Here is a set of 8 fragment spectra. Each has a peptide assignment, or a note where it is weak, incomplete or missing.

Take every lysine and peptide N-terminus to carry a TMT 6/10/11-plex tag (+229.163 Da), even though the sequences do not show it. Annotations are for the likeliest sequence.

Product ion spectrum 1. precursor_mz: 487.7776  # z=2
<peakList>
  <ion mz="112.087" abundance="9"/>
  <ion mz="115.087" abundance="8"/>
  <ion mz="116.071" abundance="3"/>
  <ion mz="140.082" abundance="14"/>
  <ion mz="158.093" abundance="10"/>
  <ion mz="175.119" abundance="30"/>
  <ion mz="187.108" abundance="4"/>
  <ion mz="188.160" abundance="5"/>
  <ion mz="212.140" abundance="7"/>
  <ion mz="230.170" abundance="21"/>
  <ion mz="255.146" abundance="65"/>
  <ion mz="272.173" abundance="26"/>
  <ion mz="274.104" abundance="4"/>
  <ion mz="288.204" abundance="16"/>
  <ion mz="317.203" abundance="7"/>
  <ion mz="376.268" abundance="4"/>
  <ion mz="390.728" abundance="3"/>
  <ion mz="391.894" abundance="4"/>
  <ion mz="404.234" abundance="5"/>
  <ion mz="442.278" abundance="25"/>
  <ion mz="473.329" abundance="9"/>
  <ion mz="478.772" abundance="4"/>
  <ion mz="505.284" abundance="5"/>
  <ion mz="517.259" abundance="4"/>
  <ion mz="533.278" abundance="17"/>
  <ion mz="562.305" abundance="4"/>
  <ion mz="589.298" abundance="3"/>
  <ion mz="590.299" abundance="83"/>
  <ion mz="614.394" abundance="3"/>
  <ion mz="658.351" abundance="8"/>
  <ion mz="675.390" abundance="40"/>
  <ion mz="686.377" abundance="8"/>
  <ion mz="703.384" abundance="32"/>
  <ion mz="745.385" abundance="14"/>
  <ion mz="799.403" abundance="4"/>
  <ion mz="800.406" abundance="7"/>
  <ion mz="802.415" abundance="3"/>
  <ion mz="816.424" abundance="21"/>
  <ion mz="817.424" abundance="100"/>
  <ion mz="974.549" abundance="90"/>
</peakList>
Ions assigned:
974.549,parent
590.299,b4
255.146,y2-NH3
675.390,a5
703.384,b5
175.119,y1
272.173,y2
442.278,y4
230.170,whole tag
533.278,b3
158.093,y1-NH3
112.087,immonium R-NH3
658.351,y6
317.203,b1
404.234,b2
505.284,a3
274.104,internal-SEG
562.305,a4
478.772,parent-H2O²⁺
Assignment: SSEGIPR
Probability correct: 85%
Could also be: none found
Modifications: only the fixed ones
Precursor neutral mass: 973.541 Da
Stretches of unproven order: none

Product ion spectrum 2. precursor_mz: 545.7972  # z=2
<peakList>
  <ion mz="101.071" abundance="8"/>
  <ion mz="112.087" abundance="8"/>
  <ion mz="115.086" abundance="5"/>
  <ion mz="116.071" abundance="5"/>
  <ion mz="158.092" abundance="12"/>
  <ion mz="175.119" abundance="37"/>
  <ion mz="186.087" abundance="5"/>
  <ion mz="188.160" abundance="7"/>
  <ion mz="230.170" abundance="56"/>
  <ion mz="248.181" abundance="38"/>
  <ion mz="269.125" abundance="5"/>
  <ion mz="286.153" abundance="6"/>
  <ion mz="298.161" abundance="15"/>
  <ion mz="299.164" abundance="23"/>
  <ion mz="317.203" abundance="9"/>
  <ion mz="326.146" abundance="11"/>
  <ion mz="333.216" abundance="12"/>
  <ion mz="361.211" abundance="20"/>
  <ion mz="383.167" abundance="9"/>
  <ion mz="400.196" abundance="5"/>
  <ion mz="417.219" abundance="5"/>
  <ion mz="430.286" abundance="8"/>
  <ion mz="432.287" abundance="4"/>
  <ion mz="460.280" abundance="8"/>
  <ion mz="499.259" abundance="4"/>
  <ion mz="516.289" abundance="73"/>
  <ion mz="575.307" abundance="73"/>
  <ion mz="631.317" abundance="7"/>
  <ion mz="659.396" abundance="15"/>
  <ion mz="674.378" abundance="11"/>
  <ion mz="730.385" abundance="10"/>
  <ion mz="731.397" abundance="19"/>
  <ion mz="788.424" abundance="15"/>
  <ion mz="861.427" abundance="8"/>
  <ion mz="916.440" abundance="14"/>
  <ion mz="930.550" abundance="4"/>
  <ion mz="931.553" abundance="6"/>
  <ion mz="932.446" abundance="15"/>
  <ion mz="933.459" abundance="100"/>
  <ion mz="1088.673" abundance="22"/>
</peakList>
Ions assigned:
516.289,y5
575.307,b3
230.170,whole tag
175.119,y1
361.211,b1
731.397,b5
788.424,b6
333.216,a1
158.092,y1-NH3
674.378,b4
730.385,y7
112.087,immonium R-NH3
460.280,b2
101.071,immonium Q
631.317,y6
286.153,y2-NH3
400.196,y4-NH3
186.087,internal-GQ
417.219,y4
499.259,y5-NH3
432.287,a2
Assignment: MVDVGGQR
Probability correct: 95%
Could also be: none found
Modifications: only the fixed ones
Precursor neutral mass: 1089.580 Da
Stretches of unproven order: none

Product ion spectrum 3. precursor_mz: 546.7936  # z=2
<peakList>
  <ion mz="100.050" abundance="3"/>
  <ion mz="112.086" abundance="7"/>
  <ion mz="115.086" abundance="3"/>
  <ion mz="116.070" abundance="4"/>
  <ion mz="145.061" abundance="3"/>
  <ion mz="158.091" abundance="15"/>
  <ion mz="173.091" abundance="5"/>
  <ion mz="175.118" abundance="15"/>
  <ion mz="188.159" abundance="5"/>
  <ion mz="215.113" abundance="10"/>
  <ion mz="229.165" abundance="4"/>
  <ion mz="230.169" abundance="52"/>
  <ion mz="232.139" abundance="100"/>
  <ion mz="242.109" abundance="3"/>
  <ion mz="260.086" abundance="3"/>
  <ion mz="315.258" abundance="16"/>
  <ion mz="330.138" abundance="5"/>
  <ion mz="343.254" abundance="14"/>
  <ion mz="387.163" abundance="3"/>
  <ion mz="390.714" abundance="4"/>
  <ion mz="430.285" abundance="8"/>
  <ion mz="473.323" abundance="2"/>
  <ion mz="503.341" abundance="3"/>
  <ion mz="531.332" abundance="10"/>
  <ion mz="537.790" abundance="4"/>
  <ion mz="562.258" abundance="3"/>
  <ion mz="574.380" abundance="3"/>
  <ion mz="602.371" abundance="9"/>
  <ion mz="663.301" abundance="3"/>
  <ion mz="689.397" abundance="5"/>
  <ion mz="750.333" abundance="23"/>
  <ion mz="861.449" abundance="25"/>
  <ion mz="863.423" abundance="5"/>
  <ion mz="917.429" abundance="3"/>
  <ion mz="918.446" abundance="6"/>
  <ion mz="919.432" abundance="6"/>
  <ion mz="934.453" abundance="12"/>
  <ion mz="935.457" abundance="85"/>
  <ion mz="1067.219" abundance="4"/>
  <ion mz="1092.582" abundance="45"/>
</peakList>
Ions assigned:
232.139,y2
230.169,whole tag
1092.582,parent
861.449,b7
750.333,y8
315.258,a1
158.091,y1-NH3
175.118,y1
343.254,b1
215.113,y2-NH3
531.332,b3
602.371,b4
430.285,b2
112.086,immonium R-NH3
173.091,internal-TA
689.397,b5
330.138,y3-NH3
537.790,parent-H2O²⁺
562.258,y6
663.301,y7
387.163,y4-NH3
260.086,internal-SGD
503.341,a3
145.061,internal-SG
Assignment: ISTASGDGR
Probability correct: 95%
Could also be: none found
Modifications: only the fixed ones
Precursor neutral mass: 1091.573 Da
Stretches of unproven order: G6-D7

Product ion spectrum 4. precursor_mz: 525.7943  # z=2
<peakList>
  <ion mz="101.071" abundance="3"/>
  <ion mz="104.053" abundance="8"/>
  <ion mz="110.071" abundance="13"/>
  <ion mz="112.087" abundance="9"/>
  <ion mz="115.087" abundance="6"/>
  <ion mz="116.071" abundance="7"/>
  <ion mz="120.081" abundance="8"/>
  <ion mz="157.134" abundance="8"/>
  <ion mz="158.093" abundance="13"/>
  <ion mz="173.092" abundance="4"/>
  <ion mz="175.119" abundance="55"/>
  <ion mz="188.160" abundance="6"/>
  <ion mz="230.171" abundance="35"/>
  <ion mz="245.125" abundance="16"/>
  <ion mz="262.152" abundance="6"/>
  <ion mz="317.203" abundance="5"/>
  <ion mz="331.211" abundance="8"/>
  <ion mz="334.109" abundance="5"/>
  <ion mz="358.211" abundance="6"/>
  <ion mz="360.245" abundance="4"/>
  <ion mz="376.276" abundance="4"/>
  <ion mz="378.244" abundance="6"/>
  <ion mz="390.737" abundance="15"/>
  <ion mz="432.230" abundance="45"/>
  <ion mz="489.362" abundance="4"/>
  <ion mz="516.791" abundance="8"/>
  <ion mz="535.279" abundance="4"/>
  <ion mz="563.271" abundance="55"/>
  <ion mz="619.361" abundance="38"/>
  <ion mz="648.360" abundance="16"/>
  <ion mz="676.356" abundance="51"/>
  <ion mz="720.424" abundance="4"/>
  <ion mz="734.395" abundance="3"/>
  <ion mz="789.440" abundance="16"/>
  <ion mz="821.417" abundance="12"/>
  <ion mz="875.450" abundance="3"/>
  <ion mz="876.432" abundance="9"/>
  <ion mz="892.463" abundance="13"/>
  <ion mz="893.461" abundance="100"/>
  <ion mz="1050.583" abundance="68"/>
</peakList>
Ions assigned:
1050.583,parent
563.271,b3
175.119,y1
676.356,b4
432.230,b2
619.361,y5
230.171,whole tag
648.360,a4
245.125,y2-NH3
789.440,b5
158.093,y1-NH3
112.087,immonium R-NH3
516.791,parent-H2O²⁺
104.053,immonium M
262.152,y2
358.211,y3-NH3
317.203,b1
535.279,a3
734.395,y6
Assignment: SDMLLSR
Probability correct: 85%
Could also be: none found
Modifications: only the fixed ones
Precursor neutral mass: 1049.574 Da
Stretches of unproven order: none

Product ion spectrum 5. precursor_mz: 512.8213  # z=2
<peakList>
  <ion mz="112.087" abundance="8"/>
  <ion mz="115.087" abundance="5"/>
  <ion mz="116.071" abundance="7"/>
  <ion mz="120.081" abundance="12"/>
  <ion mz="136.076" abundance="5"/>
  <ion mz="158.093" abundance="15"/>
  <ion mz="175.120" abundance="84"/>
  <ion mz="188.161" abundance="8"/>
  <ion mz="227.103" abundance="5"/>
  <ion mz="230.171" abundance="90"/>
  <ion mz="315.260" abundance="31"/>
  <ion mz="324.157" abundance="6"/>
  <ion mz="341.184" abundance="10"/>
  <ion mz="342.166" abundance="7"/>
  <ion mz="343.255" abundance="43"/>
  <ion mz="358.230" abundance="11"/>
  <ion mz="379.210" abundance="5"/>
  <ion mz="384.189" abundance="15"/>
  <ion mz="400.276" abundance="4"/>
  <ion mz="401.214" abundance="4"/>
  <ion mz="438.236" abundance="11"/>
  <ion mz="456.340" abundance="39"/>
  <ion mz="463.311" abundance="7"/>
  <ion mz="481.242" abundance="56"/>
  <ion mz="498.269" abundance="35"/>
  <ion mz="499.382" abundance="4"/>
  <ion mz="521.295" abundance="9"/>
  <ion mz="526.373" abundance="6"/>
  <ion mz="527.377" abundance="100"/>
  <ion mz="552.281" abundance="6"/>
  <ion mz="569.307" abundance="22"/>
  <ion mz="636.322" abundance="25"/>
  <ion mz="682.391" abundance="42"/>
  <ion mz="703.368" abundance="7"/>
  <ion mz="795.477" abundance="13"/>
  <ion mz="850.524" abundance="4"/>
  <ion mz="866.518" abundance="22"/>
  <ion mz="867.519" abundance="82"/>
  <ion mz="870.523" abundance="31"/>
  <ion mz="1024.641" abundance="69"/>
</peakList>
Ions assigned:
527.377,b3
230.171,whole tag
175.120,y1
1024.641,parent
481.242,y4-NH3
343.255,b1
682.391,y6
456.340,b2
498.269,y4
315.260,a1
569.307,y5
384.189,y3-NH3
158.093,y1-NH3
112.087,immonium R-NH3
324.157,internal-PPE
552.281,y5-NH3
227.103,internal-PE
401.214,y3
499.382,a3
850.524,b6
Assignment: IIAPPER
Probability correct: 75%
Could also be: none found
Precursor neutral mass: 1023.628 Da

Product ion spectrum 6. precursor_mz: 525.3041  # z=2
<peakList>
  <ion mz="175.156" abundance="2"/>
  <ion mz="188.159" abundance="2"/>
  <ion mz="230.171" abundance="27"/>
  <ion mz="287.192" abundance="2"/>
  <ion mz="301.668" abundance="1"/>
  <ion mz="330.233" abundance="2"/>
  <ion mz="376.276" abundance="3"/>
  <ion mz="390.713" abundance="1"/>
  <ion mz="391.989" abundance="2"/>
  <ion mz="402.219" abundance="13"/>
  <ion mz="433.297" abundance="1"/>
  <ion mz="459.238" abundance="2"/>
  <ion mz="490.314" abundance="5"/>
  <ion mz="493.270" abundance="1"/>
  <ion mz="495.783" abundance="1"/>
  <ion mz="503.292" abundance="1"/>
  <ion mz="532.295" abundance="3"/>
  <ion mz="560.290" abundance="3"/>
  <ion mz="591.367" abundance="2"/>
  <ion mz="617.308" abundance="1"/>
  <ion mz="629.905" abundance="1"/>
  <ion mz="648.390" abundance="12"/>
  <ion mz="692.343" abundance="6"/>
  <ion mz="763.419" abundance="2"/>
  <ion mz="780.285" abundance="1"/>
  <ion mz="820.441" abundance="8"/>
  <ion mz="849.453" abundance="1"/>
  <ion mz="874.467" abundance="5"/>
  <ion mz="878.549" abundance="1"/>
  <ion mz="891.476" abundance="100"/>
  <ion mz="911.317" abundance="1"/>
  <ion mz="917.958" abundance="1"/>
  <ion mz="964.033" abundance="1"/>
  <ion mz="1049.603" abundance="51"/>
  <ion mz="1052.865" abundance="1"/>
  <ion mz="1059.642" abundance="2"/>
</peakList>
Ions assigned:
1049.603,parent
230.171,whole tag
402.219,b2
648.390,y5
490.314,y3
376.276,y1
532.295,a4
560.290,b4
459.238,b3
287.192,b1
591.367,y4
763.419,y6
433.297,y2
617.308,b5
Assignment: GDGTGGK
Probability correct: 90%
Could also be: none found
Modifications: only the fixed ones
Precursor neutral mass: 1048.594 Da
Stretches of unproven order: none

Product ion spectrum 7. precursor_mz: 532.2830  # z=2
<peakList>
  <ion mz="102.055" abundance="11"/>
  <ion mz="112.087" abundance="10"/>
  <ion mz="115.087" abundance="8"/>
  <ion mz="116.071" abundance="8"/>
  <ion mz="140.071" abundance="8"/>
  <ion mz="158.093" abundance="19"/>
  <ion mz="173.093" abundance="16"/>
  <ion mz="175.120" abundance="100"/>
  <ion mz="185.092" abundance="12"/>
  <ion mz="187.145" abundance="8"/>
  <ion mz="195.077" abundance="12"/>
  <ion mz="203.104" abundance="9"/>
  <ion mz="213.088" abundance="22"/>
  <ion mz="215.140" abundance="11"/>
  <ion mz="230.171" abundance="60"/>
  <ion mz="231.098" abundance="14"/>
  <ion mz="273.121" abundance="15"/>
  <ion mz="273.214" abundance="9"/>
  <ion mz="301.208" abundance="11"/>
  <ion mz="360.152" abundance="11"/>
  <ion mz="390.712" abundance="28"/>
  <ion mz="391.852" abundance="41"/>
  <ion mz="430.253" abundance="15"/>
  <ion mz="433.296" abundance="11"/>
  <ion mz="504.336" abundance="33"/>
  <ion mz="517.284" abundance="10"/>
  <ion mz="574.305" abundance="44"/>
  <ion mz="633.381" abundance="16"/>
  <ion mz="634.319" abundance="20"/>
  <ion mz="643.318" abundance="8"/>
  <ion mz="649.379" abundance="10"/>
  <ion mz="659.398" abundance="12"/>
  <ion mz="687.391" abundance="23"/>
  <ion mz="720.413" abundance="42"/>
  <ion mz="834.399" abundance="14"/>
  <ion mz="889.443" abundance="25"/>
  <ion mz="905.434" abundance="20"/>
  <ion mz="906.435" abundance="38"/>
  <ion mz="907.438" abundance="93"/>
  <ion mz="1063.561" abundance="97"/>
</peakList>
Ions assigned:
175.120,y1
1063.561,parent
230.171,whole tag
574.305,b4
889.443,b7
687.391,b5
634.319,y6
158.093,y1-NH3
430.253,b2
273.121,y2-NH3
659.398,a5
102.055,immonium E
360.152,y3-NH3
301.208,b1
517.284,b3
112.087,immonium R-NH3
273.214,a1
Assignment: AESGLSDR
Probability correct: 85%
Could also be: none found
Modifications: only the fixed ones
Precursor neutral mass: 1062.551 Da
Stretches of unproven order: S6-D7

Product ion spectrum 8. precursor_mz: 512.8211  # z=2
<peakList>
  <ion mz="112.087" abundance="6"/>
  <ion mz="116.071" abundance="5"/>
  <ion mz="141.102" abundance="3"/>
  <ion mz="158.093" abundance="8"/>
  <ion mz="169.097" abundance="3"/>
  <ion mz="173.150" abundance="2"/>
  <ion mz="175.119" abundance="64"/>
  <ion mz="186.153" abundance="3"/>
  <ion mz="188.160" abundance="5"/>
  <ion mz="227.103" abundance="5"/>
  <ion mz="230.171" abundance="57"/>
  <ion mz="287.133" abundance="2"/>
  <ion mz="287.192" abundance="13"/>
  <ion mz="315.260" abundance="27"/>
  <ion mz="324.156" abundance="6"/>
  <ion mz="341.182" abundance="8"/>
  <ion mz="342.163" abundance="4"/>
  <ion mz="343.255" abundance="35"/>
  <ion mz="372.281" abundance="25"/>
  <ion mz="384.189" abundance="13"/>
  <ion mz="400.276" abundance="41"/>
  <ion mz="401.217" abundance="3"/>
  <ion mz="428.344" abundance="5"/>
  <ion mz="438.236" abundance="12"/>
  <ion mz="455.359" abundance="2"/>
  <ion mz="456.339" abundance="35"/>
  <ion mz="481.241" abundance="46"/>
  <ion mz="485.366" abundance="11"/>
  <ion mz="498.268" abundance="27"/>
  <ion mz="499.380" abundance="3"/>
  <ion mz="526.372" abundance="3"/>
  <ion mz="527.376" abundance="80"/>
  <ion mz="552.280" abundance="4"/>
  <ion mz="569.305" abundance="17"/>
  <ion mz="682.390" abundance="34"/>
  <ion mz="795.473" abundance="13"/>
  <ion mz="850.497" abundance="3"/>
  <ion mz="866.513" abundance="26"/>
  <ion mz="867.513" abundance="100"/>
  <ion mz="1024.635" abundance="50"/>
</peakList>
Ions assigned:
527.376,b3
175.119,y1
230.171,whole tag
1024.635,parent
481.241,y4-NH3
456.339,b2
343.255,b1
682.390,y6
498.268,y4
315.260,a1
569.305,y5
384.189,y3-NH3
158.093,y1-NH3
324.156,internal-PPE
112.087,immonium R-NH3
428.344,a2
227.103,internal-PE
552.280,y5-NH3
401.217,y3
141.102,internal-AP-CO
499.380,a3
169.097,internal-AP
287.133,y2-NH3
Assignment: IIAPPER
Probability correct: 75%
Could also be: none found
Precursor neutral mass: 1023.628 Da

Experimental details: Species of origin: Mus musculus. Conditions of this sample: material: brain myelin; mixed conditions: wild type and FA2H knockout at 6, 13 and 17 months. The digestion used trypsin. The instrument used was LTQ Orbitrap Velos. Processing: isotope clusters collapsed and converted to charge 1; other peaks left as measured.